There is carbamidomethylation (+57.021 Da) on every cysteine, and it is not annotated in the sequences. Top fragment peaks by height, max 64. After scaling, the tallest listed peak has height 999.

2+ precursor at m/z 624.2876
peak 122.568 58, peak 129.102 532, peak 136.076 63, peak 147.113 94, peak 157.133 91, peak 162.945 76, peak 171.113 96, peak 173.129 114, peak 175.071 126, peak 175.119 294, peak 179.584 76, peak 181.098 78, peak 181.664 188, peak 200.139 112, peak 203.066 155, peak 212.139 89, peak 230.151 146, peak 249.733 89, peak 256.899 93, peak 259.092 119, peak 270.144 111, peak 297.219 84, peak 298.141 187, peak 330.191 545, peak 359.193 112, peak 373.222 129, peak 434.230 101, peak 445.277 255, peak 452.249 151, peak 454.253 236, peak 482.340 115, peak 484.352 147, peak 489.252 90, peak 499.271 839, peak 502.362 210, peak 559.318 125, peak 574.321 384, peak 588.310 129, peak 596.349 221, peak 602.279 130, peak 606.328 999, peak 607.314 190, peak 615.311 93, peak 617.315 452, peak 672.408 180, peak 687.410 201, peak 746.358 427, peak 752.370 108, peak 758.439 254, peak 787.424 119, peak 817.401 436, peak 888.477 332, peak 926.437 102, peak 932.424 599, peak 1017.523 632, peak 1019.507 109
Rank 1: DSLDAEYAAHR
Probability: 0.99
Formula: C52H78N16O20
Backbone bonds with an ion: 7 of 10
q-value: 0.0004
Protein's organism: Mycobacterium tuberculosis
Precursor neutral mass: 1246.561 Da
Order not shown by the fragments: D1-S2, A8-H10
Marked peaks: y1 at 175.119; y4 at 454.253; y5 at 617.315; y6 at 746.358; y7 at 817.401; y8 at 932.424; b2 at 203.066; b3-H2O at 298.141; a2 at 175.071; imm(Y) at 136.076

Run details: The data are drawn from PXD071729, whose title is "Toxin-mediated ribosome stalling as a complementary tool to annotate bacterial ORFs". Origin (species): Mycobacterium tuberculosis H37Rv. The enzyme used for digestion was trypsin. The peptides were measured on Orbitrap Eclipse.